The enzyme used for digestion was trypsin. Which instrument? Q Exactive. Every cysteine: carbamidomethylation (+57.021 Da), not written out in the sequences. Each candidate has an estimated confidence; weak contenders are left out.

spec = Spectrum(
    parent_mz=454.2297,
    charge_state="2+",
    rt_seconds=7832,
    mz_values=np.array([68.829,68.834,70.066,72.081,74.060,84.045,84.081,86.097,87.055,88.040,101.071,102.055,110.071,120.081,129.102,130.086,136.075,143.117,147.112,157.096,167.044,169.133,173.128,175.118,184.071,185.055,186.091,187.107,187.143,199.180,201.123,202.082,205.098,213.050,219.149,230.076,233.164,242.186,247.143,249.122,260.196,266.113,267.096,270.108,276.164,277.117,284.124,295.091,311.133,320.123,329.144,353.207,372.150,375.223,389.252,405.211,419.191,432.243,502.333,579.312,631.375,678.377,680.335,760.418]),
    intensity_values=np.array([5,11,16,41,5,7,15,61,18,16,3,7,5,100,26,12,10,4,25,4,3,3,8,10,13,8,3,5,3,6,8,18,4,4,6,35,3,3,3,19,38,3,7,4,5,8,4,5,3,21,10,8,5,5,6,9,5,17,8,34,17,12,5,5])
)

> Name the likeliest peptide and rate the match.
NDVFGDIK [high, 99%]

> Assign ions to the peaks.
120.081 is imm F | 86.097 is imm L/I | 72.081 is imm V | 260.196 is y2 | 230.076 is b2 | 579.312 is y5 | 129.102 is y1-18 | 147.112 is y1 | 320.123 is int. FGD | 87.055 is a1 | 202.082 is a2 | 432.243 is y4 | 88.040 is imm D | 84.081 is imm K-17 | 130.086 is y1-17 | 678.377 is y6 | 329.144 is b3 | 219.149 is int. VF-28 | 419.191 is int. DVFG | 375.223 is y3 | 205.098 is int. FG | 213.050 is b2-17 | 247.143 is int. VF | 242.186 is y2-18 | 311.133 is b3-18

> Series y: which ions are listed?
y1, y2, y3, y4, y5 and y6.

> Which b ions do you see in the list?
b2 and b3.